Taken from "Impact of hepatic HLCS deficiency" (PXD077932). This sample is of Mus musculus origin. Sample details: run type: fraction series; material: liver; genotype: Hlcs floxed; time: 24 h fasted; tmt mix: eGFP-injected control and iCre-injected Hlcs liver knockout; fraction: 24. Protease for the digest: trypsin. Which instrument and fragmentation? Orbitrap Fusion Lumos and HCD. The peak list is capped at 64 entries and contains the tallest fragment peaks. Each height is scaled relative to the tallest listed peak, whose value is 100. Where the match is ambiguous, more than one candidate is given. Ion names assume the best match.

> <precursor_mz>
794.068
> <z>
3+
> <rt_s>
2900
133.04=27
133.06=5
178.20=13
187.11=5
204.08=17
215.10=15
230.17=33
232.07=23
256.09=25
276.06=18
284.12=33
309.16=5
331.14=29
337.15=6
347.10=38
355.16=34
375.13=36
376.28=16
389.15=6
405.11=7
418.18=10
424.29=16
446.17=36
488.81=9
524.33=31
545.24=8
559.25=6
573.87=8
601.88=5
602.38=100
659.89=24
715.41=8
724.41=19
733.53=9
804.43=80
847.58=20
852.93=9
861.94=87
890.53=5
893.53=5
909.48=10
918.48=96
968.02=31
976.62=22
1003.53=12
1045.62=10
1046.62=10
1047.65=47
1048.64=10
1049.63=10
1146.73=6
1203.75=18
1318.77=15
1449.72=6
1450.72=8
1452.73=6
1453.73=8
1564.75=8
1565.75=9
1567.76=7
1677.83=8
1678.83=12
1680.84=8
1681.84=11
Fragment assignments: 133.04 (imm(C(cam))); 187.11 (a2); 204.08 (int. C(+57.02)A-CO); 215.10 (b2); 230.17 (cleaved tag); 232.07 (int. C(+57.02)A); 276.06 (int. DC(+57.02)); 331.14 (int. C(+57.02)AV); 347.10 (int. DC(+57.02)A); 375.13 (b3); 376.28 (y1); 389.15 (int. LDC(+57.02)); 405.11 (int. DC(+57.02)E); 418.18 (a4); 424.29 (y3++); 446.17 (b4); 488.81 (y4++); 524.33 (y5++); 545.24 (b5); 573.87 (y6++); 602.38 (y7++); 659.89 (y8++); 715.41 (y9-H2O++); 724.41 (y9++); 733.53 (y2); 804.43 (y10++); 847.58 (y3); 852.93 (y11-H2O++); 861.94 (y11++); 909.48 (y12-H2O++); 918.48 (y12++); 968.02 (y13++); 976.62 (y4); 1003.53 (y14++); 1047.65 (y5); 1146.73 (y6); 1203.75 (y7); 1318.77 (y8)
ID: VDC(+57.02)AVLDC(+57.02)EDGVAENK(+229.16)K(+229.16)
Certainty: confident
Mods: carbamidomethylation on C3, carbamidomethylation on C8, a TMT 6/10/11-plex tag on K16 and a TMT 6/10/11-plex tag on K17
Molecular formula: C93[13C]8H168N24[15N]2O35S2
Calculated monoisotopic mass: 2379.1816 Da
Intensity explained: 79%
Protein match: Citramalyl-CoA lyase, mitochondrial (Clybl, Q8R4N0)
Location: 65-81